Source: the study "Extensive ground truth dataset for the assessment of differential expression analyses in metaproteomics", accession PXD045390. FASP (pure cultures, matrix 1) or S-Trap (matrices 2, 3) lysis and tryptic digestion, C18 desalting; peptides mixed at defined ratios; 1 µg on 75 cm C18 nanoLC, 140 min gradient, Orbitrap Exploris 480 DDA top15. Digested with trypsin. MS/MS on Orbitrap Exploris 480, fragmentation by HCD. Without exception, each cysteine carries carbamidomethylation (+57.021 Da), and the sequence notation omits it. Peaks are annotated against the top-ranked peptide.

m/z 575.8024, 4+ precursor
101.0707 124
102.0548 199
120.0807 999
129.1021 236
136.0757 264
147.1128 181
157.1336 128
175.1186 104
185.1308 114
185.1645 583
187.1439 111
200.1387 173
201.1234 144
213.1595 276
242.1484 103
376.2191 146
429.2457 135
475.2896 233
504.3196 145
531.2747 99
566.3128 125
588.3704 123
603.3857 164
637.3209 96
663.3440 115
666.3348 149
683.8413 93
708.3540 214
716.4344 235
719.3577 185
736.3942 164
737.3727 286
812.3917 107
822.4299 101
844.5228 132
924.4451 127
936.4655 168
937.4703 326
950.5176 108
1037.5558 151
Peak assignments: 102.0548 -> imm(E) | 120.0807 -> imm(F) | 129.1021 -> y1-H2O | 147.1128 -> y1 | 200.1387 -> y2-H2O | 201.1234 -> y2-NH3 | 242.1484 -> int. GAL | 376.2191 -> y4 | 475.2896 -> y5 | 588.3704 -> y6 | 683.8413 -> b12^2 | 716.4344 -> y8 | 719.3577 -> b13^2 | 812.3917 -> b15-H2O^2
First choice: KVLSDM[Oxidation]AIHEPEAFGALVSAAK - 90%
Explained intensity: 41%
Residues whose order the peaks leave open: K1-E12, G15-A16, S19-A21